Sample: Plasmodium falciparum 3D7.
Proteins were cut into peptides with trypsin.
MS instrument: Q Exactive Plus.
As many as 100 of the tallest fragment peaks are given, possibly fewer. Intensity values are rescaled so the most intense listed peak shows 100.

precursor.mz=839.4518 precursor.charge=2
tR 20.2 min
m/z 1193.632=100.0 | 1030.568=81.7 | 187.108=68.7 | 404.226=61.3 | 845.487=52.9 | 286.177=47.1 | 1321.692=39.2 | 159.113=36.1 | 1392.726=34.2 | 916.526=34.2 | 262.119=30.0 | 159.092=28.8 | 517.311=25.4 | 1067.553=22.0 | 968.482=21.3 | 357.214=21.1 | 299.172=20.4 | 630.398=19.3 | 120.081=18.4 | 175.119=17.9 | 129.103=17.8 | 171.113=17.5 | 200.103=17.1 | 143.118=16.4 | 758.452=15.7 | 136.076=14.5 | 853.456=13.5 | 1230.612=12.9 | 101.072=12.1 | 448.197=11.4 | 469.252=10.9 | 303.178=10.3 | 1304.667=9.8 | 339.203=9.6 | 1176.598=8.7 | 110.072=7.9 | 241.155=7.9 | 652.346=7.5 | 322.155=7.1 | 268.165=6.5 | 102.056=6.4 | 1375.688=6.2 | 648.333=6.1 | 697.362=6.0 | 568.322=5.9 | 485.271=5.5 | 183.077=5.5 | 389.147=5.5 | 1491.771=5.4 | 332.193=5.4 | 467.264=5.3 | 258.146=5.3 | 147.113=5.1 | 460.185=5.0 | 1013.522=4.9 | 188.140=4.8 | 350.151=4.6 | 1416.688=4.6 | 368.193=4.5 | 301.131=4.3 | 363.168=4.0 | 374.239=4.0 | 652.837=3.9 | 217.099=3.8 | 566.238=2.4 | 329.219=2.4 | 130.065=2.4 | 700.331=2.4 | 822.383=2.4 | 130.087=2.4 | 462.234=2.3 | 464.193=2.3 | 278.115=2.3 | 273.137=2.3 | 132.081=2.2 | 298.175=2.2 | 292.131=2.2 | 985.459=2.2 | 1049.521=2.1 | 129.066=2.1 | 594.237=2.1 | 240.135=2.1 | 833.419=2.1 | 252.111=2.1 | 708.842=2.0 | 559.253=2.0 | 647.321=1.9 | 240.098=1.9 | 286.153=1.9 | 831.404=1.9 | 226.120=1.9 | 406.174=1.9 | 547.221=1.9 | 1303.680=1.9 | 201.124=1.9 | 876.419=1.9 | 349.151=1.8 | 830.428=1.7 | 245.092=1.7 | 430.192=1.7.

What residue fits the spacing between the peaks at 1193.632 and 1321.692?
Difference 128.060, in line with glutamine (Q) (residue mass 128.059).

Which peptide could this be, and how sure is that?
SVVAQYNASQLITQR, 99%

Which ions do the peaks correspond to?
175.12,y1 +R
303.18,y2 +Q
404.23,y3 +T
517.31,y4 +I
630.40,y5 +L
758.45,y6 +Q
845.49,y7 +S
916.53,y8 +A
1030.57,y9 +N
1193.63,y10 +Y
1321.69,y11 +Q
1392.73,y12 +A
187.11,b2 +SV
286.18,b3 +V
357.21,b4 +A
485.27,b5 +Q
648.33,b6 +Y
833.42,b8 +NA
286.15,y2-NH3
1176.60,y10-NH3
1303.68,y11-H2O
1304.67,y11-NH3
652.35,y11-H2O^2
652.84,y11-NH3^2
1375.69,y12-NH3
268.17,b3-H2O
339.20,b4-H2O
467.26,b5-H2O
159.11,a2
329.22,a4
143.12,internal VA-CO
171.11,internal VA
200.10,internal AQ
278.12,internal YN
292.13,internal QY
299.17,internal VAQ
349.15,internal YNA
363.17,internal AQY
406.17,internal QYN
462.23,internal VAQY
101.07,imm(Q)
136.08,imm(Y)